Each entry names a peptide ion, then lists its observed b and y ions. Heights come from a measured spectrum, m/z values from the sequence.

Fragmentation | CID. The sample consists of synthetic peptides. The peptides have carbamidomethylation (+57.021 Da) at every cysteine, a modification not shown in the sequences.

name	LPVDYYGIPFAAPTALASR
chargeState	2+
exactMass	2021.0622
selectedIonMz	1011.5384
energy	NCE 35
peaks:
[425.24,20] = b4
[588.30,10] = b5
[715.41,90] = y7
[751.37,30] = b6
[786.45,70] = y8
[808.39,90] = b7
[857.48,30] = y9
[921.47,280] = b8
[1101.61,1000] = y11
[1214.69,30] = y12
[1236.63,30] = b11
[1271.71,120] = y13
[1307.67,30] = b12
[1434.77,50] = y14
[1597.84,20] = y15

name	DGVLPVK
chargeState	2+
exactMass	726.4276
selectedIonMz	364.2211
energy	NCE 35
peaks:
[147.11,70] = y1
[173.06,80] = b2
[228.66,20] = y4++
[246.18,20] = y2
[272.12,430] = b3
[278.20,20] = y5++
[306.71,20] = y6++
[343.23,390] = y3
[385.21,80] = b4
[456.32,1000] = y4
[555.39,190] = y5
[581.33,50] = b6

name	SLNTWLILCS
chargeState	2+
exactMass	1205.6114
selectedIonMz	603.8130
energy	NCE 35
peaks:
[201.12,77] = b2
[266.08,205] = y2
[315.17,51] = b3
[379.16,770] = y3
[416.21,128] = b4
[492.25,1000] = y4
[715.38,821] = b6
[791.41,128] = y6
[828.46,693] = b7
[892.46,26] = y7
[941.55,128] = b8
[1101.58,128] = b9

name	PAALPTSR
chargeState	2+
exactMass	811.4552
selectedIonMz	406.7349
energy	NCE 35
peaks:
[169.10,200] = b2
[240.13,280] = b3
[353.22,430] = b4
[363.20,20] = y3
[460.25,1000] = y4
[573.34,180] = y5
[644.37,620] = y6
[715.41,140] = y7

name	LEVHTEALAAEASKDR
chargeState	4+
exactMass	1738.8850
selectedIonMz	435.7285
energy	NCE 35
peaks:
[175.12,20] = y1
[243.13,110] = b2
[288.66,50] = y5++
[290.15,10] = y2
[320.84,20] = y9+++
[353.18,10] = y6++
[355.18,20] = b6++
[388.70,40] = y7++
[390.70,10] = b7++
[418.24,20] = y3
[421.22,50] = y12+++
[424.22,120] = y8++
[466.90,80] = y13+++
[479.26,20] = b4
[480.76,50] = y9++
[499.93,1000] = y14+++
[505.27,30] = y4
[516.28,80] = y10++
[542.94,350] = y15+++
[576.31,10] = y5
[580.80,40] = y11++
[631.32,60] = y12++
[780.39,30] = b7

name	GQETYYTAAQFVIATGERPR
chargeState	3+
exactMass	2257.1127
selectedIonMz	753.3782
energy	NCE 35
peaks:
[315.13,30] = b3
[416.18,30] = b4
[557.32,10] = y4
[573.32,20] = y10++
[579.24,70] = b5
[637.35,30] = y11++
[672.87,110] = y12++
[708.39,170] = y13++
[715.38,20] = y6
[742.30,460] = b6
[758.92,80] = y14++
[840.45,1000] = y15++
[843.35,30] = b7
[899.51,10] = y8
[914.39,30] = b8
[921.98,420] = y16++
[972.50,530] = y17++
[985.43,10] = b9
[1037.02,800] = y18++

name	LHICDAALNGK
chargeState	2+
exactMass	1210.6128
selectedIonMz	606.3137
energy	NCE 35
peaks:
[204.13,20] = y2
[251.15,490] = b2
[251.65,30] = y5++
[318.18,60] = y3
[364.23,270] = b3
[431.26,40] = y4
[502.30,40] = y5
[524.26,30] = b4
[549.77,460] = y10++
[573.34,130] = y6
[639.29,100] = b5
[688.36,80] = y7
[710.33,30] = b6
[781.37,80] = b7
[848.39,500] = y8
[894.45,90] = b8
[961.48,1000] = y9
[1008.49,50] = b9
[1065.51,20] = b10

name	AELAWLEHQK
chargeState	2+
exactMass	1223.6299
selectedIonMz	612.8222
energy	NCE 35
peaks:
[201.09,160] = b2
[275.17,110] = y2
[314.17,270] = b3
[385.21,160] = b4
[412.23,270] = y3
[420.72,100] = y6++
[456.24,200] = y7++
[512.78,1000] = y8++
[541.27,400] = y4
[571.29,170] = b5
[577.30,100] = y9++
[654.36,700] = y5
[684.37,120] = b6
[813.41,100] = b7
[840.44,990] = y6
[911.47,590] = y7
[950.47,350] = b8
[1024.56,200] = y8
[1078.53,140] = b9

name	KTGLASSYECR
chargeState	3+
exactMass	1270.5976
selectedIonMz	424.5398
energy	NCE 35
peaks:
[279.67,62] = b6++
[314.13,875] = y4++
[323.18,125] = b7++
[335.15,250] = y2
[357.65,375] = y5++
[401.16,312] = y6++
[404.71,250] = b8++
[464.19,1000] = y3
[469.23,125] = b9++
[471.29,250] = b5
[558.32,250] = b6
[627.26,562] = y4
[645.36,250] = b7
[714.29,62] = y5

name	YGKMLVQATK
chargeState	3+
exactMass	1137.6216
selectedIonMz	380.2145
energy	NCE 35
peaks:
[147.11,77] = y1
[221.09,46] = b2
[224.13,154] = y4++
[248.16,62] = y2
[273.67,138] = y5++
[297.16,62] = b5++
[319.20,461] = y3
[330.21,31] = y6++
[346.69,508] = b6++
[349.19,31] = b3
[410.72,261] = b7++
[446.24,77] = b8++
[447.26,1000] = y4
[459.78,215] = y8++
[480.23,123] = b4
[488.29,584] = y9++
[496.77,62] = b9++
[546.32,154] = y5
[593.31,308] = b5
[659.41,31] = y6
[692.38,169] = b6
[790.45,15] = y7

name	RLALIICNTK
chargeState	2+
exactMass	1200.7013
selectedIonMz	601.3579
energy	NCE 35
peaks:
[248.16,139] = y2
[270.19,25] = b2
[340.74,51] = b6++
[341.23,76] = b3
[362.20,127] = y3
[454.31,215] = b4
[522.23,481] = y4
[523.31,89] = y9++
[528.31,190] = b9++
[567.40,759] = b5
[635.32,304] = y5
[680.48,1000] = b6
[748.40,101] = y6
[840.51,430] = b7
[861.49,51] = y7
[932.52,51] = y8
[954.56,430] = b8
[1045.61,101] = y9
[1055.60,316] = b9

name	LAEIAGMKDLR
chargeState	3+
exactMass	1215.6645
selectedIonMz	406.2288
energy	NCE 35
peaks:
[185.13,100] = b2
[288.20,180] = y2
[314.17,10] = b3
[360.20,10] = y6++
[395.72,20] = y7++
[452.26,70] = y8++
[465.24,60] = b9++
[516.78,1000] = y9++
[552.30,300] = y10++

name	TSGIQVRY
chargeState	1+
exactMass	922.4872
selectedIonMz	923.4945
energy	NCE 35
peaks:
[338.18,71] = y2
[359.19,71] = b4
[437.25,71] = y3
[487.25,107] = b5
[565.31,71] = y4
[586.32,179] = b6
[678.39,36] = y5
[735.41,143] = y6
[742.42,1000] = b7
[822.45,143] = y7